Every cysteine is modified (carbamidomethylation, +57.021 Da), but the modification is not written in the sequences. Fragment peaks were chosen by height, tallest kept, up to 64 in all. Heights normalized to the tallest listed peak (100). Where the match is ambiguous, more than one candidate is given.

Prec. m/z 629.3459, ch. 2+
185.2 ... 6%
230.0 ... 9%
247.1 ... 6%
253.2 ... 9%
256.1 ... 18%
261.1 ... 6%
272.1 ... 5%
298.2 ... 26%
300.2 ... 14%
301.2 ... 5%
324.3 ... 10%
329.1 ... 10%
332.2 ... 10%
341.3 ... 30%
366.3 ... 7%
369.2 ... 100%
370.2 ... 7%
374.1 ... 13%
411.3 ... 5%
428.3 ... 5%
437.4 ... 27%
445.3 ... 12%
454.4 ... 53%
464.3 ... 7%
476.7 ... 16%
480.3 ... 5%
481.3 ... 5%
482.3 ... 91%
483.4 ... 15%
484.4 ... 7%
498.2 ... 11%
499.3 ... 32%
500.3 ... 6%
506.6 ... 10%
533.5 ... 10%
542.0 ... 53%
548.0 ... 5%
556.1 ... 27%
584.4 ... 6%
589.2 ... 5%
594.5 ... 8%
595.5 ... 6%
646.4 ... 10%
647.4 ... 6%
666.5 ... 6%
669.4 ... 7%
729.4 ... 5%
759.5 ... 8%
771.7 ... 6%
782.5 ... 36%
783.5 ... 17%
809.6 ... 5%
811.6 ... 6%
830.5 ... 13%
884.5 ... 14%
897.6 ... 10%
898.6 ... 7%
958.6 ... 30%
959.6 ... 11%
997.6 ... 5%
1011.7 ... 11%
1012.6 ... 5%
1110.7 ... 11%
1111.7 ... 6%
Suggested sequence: LWKALGLDNVE
Estimated confidence: 0.99
Elemental formula: C58H92N14O17 | Theoretical neutral mass: 1256.6765 Da | Matched intensity: 45% | Cleavages seen: 9 of 10 | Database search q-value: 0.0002 | Species: Schizosaccharomyces pombe
What each peak is:
b(4)-17 482.3
b(7) 782.5
b(4) 499.3
y(9) 958.6
b(10)^2 556.1
b(7) M+1 783.5
b(4)-17 M+1 483.4
b(2) 300.2
y(8) 830.5
b(9) 1011.7
b(10) 1110.7
y(9) M+1 959.6
y(6) 646.4
b(9)^2 506.6
b(8) 897.6
b(5)-18 594.5
y(7) 759.5
b(6) 669.4
b(8) M+1 898.6
y(2) 247.1
b(4) M+1 500.3
a(5) 584.4
y(6) M+1 647.4
b(10) M+1 1111.7
a(2) 272.1
y(5) 589.2
b(3)-17 411.3
b(4)-18 481.3
b(9) M+1 1012.6
b(3) 428.3

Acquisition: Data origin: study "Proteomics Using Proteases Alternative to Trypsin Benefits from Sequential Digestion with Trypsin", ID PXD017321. Sample from Schizosaccharomyces pombe OY26. The sample: strain: oy26; material: whole cell lysate; extract: in-gel digest with GluC. Digested with Glu-C. The instrument was LTQ Orbitrap Elite, and the fragmentation method was CID. The fragment scans are low resolution (about ±0.5 m/z).